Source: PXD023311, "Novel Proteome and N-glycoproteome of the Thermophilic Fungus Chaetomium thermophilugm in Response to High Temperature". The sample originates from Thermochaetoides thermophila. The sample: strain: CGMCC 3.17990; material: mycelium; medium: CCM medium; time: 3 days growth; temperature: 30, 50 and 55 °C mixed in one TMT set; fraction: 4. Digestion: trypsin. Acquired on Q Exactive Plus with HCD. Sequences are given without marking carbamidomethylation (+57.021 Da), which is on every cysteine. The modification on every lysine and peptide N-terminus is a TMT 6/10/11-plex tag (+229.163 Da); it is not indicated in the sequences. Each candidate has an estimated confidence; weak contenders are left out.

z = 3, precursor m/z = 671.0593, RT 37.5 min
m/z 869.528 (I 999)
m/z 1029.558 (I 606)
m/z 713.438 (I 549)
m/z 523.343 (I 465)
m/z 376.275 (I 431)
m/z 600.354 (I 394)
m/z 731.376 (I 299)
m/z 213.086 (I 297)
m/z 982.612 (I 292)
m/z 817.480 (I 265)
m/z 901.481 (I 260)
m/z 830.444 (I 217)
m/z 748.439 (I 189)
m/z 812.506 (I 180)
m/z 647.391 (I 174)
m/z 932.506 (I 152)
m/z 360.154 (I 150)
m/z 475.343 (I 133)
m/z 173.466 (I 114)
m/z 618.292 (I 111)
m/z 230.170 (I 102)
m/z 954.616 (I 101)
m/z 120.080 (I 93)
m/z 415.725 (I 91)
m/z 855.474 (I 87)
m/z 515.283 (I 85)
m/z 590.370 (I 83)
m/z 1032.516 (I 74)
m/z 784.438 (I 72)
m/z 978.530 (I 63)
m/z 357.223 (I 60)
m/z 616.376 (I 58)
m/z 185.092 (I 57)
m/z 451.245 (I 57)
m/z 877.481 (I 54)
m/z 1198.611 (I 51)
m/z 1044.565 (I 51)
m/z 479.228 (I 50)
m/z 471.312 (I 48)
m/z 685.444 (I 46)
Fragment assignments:
| m/z | ion |
|---|---|
| 376.275 | y_1 |
| 523.343 | y_2 |
| 817.480 | y_4 |
| 932.506 | y_5 |
| 1029.558 | y_6 |
| 515.283 | y_6^2 |
| 471.312 | b_3 |
| 600.354 | b_4 |
| 713.438 | b_5 |
| 812.506 | b_6 |
| 869.528 | b_7 |
| 982.612 | b_8 |
| 685.444 | a_5 |
| 954.616 | a_8 |
| 185.092 | int(PD-28) |
| 213.086 | int(PD) |
| 360.154 | int(PDF) |
| 120.080 | imm(F) |
| 230.170 | intact tag |
Best candidate: GLAELVGLPDFFFK (confidence 0.99)
Elemental formula: C93[13C]8H153N17[15N]2O23
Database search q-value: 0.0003
Taxon: Chaetomium thermophilum
Stretches of unproven order: G1-A3
Probable co-eluting peptide: DDGTIVAMTETGDVK, 3+, precursor 670.69. Ions: y_2 475.343, y_3 590.370, b_4 618.292, y_4 647.391, b_5 731.376, y_5 748.439, b_6 830.444, y_6 877.481, b_7 901.481, y_7 978.530, b_8 1032.516